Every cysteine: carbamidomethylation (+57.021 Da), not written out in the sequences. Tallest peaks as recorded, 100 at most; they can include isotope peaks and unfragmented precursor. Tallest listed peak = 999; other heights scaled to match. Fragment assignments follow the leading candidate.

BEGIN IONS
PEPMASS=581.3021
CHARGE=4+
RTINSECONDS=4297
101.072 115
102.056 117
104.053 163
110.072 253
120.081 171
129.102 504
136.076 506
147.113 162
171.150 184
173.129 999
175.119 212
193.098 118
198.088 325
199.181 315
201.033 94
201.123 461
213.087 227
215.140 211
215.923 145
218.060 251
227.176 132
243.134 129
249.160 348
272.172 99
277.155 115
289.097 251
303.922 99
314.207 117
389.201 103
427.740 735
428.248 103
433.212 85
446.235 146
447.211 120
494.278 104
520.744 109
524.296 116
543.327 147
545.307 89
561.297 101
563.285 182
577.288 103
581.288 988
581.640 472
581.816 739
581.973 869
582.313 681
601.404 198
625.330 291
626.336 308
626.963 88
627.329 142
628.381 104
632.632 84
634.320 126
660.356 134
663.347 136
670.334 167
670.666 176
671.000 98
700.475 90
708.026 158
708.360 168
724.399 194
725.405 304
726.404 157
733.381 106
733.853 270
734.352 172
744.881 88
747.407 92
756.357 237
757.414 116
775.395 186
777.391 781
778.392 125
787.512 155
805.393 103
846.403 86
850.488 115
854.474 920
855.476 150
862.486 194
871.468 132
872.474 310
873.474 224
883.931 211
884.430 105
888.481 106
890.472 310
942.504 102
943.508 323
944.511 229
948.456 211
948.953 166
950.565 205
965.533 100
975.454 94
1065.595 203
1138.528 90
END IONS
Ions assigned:
  101.072 Imm-Q
  102.056 Imm-E
  136.076 Imm-Y
  173.129 a2
  175.119 y1
  201.123 b2
  314.207 b3
  561.297 y4
  632.632 y15^3
  660.356 y5
  670.334 y16^3
  670.666 y16^3 iso1
  671.000 y16^3 iso2
  708.026 y17^3
  708.360 y17^3 iso1
  744.881 y12^2
  775.395 y6
  883.931 y14^2
  884.430 y14^2 iso1
  888.481 y7
  948.456 y15^2
  948.953 y15^2 iso1
Candidate peptides:
1) SLLLEYDKQSEQLDVEKER, 99%
Precursor mass error: +1.8 ppm; Share of listed intensity explained: 20%; Cleavages seen: 10 of 18; Protein: GRIP and coiled-coil domain-containing protein 2 (Gcc2, Q8CHG3); Location: 1013-1031; Species: Mus musculus; Neutral mass: 2321.179 Da
Probable co-eluting peptide: ERYTINIPEDLKPR (3+), giving y2 272.172, y5 628.381, b5 663.347, b6 777.391, y7 854.474, b7 890.472

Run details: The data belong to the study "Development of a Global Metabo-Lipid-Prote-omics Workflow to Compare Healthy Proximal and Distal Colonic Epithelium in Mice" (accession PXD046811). The sample analysed here came from Mus musculus. Proteins were subjected to digestion with trypsin. Instrument: Q Exactive HF-X, HCD.